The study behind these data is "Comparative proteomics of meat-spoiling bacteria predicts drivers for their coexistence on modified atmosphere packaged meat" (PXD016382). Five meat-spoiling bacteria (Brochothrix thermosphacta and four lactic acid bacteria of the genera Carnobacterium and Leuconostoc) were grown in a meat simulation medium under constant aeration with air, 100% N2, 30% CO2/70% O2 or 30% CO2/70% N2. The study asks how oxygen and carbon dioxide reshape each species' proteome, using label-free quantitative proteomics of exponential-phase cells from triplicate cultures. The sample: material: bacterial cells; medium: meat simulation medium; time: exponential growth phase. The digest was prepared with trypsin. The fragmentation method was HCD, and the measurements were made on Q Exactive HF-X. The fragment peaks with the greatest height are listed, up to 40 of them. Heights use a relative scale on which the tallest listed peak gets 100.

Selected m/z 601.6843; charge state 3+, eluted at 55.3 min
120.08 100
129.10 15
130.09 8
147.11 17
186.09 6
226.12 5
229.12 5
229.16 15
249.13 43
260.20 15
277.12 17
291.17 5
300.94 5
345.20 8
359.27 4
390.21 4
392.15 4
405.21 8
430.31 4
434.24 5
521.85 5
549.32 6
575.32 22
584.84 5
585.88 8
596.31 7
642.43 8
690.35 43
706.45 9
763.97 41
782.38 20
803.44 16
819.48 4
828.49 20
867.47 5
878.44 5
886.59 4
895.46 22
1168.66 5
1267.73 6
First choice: FEDQLQRPVFIAVLK - 0.99
Modified residues: none | Elemental formula: C85H135N21O22 | Monoisotopic mass: 1802.0091 Da | Backbone bonds with an ion: 11 of 14 | Protein match: Hypoxanthine phosphoribosyltransferase (hpt, A0AB35FZI5) | Position in protein: 35-49 | Protein's organism: Leuconostoc gelidum | Neutral mass: 1802.031 Da
Fragment annotation:
* 120.08 = F immonium
* 249.13 = a2
* 763.97 = y13++
* 828.49 = y14++
* 277.12 = b2
* 147.11 = y1
* 260.20 = y2
* 129.10 = y1-H2O
* 706.45 = y12++
* 642.43 = y11++
* 130.09 = y1-NH3
* 585.88 = y10++
* 521.85 = y9++
* 819.48 = y14-H2O++
* 430.31 = y4
* 886.59 = y8
* 392.15 = b3
* 359.27 = y3